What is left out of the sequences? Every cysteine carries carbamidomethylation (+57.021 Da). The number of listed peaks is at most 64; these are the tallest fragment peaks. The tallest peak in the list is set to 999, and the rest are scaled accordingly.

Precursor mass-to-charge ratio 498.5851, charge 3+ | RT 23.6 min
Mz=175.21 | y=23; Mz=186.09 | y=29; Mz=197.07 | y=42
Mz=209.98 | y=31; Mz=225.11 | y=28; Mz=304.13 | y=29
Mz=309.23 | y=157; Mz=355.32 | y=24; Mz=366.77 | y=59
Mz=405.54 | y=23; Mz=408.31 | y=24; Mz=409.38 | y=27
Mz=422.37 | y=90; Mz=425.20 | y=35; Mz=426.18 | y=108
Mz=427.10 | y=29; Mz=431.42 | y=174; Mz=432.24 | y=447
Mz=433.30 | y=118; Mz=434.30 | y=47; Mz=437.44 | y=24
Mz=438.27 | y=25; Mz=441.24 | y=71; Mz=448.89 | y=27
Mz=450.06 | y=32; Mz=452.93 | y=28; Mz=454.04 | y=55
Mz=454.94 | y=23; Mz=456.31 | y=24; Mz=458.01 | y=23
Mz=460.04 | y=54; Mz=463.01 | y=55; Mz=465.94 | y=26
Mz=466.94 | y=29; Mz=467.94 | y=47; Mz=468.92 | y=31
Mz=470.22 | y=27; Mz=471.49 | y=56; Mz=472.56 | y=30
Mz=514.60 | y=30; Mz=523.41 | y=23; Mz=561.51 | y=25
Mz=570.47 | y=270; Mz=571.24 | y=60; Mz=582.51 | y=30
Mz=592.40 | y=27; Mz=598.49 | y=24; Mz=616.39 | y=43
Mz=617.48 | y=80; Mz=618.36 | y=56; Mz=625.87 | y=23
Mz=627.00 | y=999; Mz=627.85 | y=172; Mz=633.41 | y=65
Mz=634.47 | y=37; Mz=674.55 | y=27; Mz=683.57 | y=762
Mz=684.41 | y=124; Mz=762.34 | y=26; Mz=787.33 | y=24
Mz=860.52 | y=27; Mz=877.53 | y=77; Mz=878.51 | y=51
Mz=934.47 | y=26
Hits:
* KIIYDEDGKPCR (prob. 99%)
Molecular formula: C64H104N18O21S | Calculated monoisotopic mass: 1492.7344 Da | Matched intensity: 65% | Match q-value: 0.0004 | Protein: Mitochondrial FAD-linked sulfhydryl oxidase ERV1 (ERV1, P27882) | Species: Saccharomyces cerevisiae | Order taken from the database: Y4-D5, P10-C11
Identified fragments:
y10++ 627.00
y11++ 683.57
y3 432.24
y9++ 570.47
y7++ 431.42
y5++ 309.23
y3 M+1 433.30
y7-H2O++ 422.37
y5 617.48
b7 877.53
b5 633.41
y6++ 366.77
b7 M+1 878.51
b8 934.47
b6 762.34
b3 355.32
y1 175.21

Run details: The sample analysed here came from Saccharomyces cerevisiae. Sample conditions: material: cells; treatment: DSSO crosslinking 2.5 mM; extract: GFP-Trap pull-down. The enzyme used for digestion was trypsin. The mass spectrometer used was LTQ Orbitrap Velos, with CID as the fragmentation method. The fragment scans are low resolution (about ±0.5 m/z).